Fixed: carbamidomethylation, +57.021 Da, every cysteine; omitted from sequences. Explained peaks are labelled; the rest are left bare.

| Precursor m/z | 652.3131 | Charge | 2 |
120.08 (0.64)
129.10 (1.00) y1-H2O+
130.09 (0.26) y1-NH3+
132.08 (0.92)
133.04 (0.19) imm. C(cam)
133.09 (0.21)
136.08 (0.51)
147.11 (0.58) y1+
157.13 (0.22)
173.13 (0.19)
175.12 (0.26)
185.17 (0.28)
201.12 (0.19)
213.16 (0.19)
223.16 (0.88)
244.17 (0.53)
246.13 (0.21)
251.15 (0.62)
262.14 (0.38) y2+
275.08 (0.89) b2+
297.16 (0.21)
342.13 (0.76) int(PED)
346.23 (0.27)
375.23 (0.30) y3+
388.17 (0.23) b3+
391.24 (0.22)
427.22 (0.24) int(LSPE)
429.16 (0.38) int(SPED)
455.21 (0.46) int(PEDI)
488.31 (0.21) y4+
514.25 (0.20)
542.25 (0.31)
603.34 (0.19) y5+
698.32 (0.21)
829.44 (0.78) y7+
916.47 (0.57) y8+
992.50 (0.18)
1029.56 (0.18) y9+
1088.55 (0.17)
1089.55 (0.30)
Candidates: {"NCLSPEDIIDK": "confident"}
Modified residues: only the fixed ones | Formula: C54H90N14O21S | Precursor error: -0.7 ppm | Cleavages seen: 8 of 10 | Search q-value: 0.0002 | From protein: Trafficking protein particle complex subunit 9 (TRAPPC9, Q96Q05) | Residues: 316-326 | Residues whose order the peaks leave open: N1-C2, P5-E6

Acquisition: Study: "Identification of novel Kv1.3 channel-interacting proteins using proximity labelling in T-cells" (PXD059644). In terms of species, the sample is from Homo sapiens. Sample conditions: strain: Jurkat clone E6-1; material: cells; medium: RPMI-1640 with 10% FBS. The enzyme used for digestion was trypsin. Spectra from Q Exactive. Peaks come from MaxQuant's processed lists, in which most multiply charged fragments are given as 1+.